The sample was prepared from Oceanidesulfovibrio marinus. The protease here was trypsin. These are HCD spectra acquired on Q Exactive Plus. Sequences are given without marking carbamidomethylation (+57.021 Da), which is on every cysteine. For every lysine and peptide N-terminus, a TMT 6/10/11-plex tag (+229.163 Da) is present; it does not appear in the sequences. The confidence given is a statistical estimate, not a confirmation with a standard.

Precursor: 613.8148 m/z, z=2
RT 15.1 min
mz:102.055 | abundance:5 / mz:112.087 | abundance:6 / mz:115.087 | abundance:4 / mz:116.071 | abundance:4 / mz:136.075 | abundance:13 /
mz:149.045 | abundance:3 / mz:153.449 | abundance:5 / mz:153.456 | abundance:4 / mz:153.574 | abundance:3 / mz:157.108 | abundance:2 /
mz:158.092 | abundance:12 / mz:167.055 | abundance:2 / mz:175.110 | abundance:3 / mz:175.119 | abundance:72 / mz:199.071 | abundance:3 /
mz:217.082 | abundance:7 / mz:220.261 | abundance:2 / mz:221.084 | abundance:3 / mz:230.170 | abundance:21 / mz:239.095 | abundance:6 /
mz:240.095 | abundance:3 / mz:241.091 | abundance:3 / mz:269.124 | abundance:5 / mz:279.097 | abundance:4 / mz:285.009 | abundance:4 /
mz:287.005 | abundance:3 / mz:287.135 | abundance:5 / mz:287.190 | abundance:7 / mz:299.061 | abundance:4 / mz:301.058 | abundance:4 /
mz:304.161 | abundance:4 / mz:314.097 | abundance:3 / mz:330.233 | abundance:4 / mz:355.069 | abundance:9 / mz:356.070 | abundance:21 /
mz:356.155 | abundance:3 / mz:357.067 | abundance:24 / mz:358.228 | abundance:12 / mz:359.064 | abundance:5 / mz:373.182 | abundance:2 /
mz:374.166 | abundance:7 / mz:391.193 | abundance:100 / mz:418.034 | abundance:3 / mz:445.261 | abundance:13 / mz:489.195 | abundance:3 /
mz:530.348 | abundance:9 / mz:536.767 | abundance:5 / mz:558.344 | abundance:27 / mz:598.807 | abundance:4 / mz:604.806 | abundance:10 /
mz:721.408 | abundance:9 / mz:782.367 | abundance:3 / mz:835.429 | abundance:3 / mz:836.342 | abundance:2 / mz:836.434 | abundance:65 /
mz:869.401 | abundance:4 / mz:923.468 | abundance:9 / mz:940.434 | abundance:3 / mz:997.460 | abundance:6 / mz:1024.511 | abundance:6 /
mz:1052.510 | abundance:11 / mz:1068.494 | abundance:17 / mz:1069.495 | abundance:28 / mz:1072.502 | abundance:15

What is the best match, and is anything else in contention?
GASIYDSER
Estimated confidence: high
Runners-up: n/a

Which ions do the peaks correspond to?
Imm-E at 102.055 | Imm-R-NH3 at 112.087 | Imm-Y at 136.075 | y1-H2O at 157.108 | y1-NH3 at 158.092 | y1 at 175.119 | internal SE-H2O at 199.071 | internal SE at 217.082 | tag ion at 230.170 | internal YD at 279.097 | y2-NH3 at 287.135 | b1 at 287.190 | y2 at 304.161 | a2 at 330.233 | b2 at 358.228 | y3-H2O at 373.182 | y3-NH3 at 374.166 | y3 at 391.193 | b3 at 445.261 | y4-NH3 at 489.195 | a4 at 530.348 | b4 at 558.344 | prec-H2O++ at 604.806 | b5 at 721.408 | y6 at 782.367 | b6 at 836.434 | y7 at 869.401 | b7 at 923.468 | y8 at 940.434 | a8 at 1024.511 | b8 at 1052.510

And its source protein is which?
Carbohydrate kinase (DQK91_11155, A0A6P1ZJJ9), residues 217 to 225.

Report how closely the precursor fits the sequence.
The error is +0.7 ppm relative to the theoretical m/z of 613.8144.

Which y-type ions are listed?
y1, y2, y3, y6, y7 and y8.

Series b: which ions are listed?
b1, b2, b3, b4, b5, b6, b7 and b8.